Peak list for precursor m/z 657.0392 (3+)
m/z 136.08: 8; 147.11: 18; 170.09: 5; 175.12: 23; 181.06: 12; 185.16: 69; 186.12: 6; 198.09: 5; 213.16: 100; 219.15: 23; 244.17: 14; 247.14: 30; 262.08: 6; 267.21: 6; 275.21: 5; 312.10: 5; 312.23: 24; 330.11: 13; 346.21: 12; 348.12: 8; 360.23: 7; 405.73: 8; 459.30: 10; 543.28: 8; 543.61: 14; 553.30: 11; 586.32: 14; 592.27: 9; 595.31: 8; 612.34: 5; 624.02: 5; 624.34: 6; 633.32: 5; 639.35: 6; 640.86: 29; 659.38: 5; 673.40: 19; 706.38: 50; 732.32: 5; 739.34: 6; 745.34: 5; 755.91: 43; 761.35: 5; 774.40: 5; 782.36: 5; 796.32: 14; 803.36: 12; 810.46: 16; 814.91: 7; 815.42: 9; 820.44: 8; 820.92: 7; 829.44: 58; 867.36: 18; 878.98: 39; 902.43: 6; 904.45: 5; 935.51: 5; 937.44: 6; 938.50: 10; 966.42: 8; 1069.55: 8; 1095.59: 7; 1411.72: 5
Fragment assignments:
b2: 213.16
a2: 185.16
y16++: 829.44
y14++: 706.38
y15++: 755.91
y17++: 878.98
internal-VF: 247.14
y13++: 640.86
b3: 312.23
internal-VF-CO: 219.15
y7: 673.40
y1: 147.11
y8: 810.46
y17+++: 586.32
internal-VFV: 346.21
y16+++: 553.30
b4: 459.30
y8++: 405.73
y16-H2O++: 820.44
y11: 1095.59
internal-LVF: 360.23
y16-NH3++: 820.92
internal-GK: 186.12
y12++: 612.34
y2: 275.21
y18+++: 624.02
y18++: 935.51
Top hit: VLVFVMGKEGVHGGGLNKK
How sure: confident
Molecular formula: C89H149N25O23S
Calculated monoisotopic mass: 1968.0979 Da
Backbone bonds with an ion: 12 of 18
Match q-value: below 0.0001
Protein: Profilin-2 (PFN2, P35080)
Taxon: Homo sapiens
Observed mass: 1968.096 Da

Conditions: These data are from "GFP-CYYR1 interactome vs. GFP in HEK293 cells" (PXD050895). The analysed material came from Homo sapiens. Sample conditions: strain: HEK293; material: cell lysate; extract: GFP-Trap affinity pull-down. The proteins had been digested by trypsin. For these measurements the instrument was Q Exactive HF-X and fragmentation was done by HCD.